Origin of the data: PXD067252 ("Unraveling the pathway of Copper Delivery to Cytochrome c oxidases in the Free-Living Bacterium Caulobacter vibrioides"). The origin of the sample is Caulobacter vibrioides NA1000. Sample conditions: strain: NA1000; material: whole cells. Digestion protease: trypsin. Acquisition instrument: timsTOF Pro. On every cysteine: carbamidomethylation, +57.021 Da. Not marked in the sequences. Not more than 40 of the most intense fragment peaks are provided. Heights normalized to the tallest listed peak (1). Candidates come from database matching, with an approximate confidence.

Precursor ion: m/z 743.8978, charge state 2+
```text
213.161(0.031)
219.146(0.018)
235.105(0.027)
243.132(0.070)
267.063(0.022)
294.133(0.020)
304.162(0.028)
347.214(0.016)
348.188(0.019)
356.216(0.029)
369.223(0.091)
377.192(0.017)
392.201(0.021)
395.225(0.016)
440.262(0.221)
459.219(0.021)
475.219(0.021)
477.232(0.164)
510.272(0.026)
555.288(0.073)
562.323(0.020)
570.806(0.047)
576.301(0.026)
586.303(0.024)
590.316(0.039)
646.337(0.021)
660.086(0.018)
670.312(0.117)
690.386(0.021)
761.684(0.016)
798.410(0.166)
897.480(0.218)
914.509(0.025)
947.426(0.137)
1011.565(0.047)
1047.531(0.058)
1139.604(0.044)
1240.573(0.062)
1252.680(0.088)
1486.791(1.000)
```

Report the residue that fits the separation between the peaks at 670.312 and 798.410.
For a gap of 128.098, the match is lysine (K), with residue mass 128.095.

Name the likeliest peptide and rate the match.
AYLEIVKDDAPPR (99%)

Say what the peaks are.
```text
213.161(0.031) int(IV)
219.146(0.018) unassigned
235.105(0.027) b2
243.132(0.070) int(LE)
267.063(0.022) unassigned
294.133(0.020) unassigned
304.162(0.028) unassigned
347.214(0.016) unassigned
348.188(0.019) b3
356.216(0.029) int(LEI)
369.223(0.091) y3
377.192(0.017) unassigned
392.201(0.021) unassigned
395.225(0.016) unassigned
440.262(0.221) y4
459.219(0.021) b4-H2O
475.219(0.021) unassigned
477.232(0.164) b4
510.272(0.026) unassigned
555.288(0.073) y5
562.323(0.020) a5
570.806(0.047) unassigned
576.301(0.026) unassigned
586.303(0.024) unassigned
590.316(0.039) b5
646.337(0.021) unassigned
660.086(0.018) unassigned
670.312(0.117) y6
690.386(0.021) unassigned
761.684(0.016) unassigned
798.410(0.166) y7
897.480(0.218) y8
914.509(0.025) b8-H2O
947.426(0.137) unassigned
1011.565(0.047) unassigned
1047.531(0.058) b9
1139.604(0.044) y10
1240.573(0.062) unassigned
1252.680(0.088) y11
1486.791(1.000) precursor
```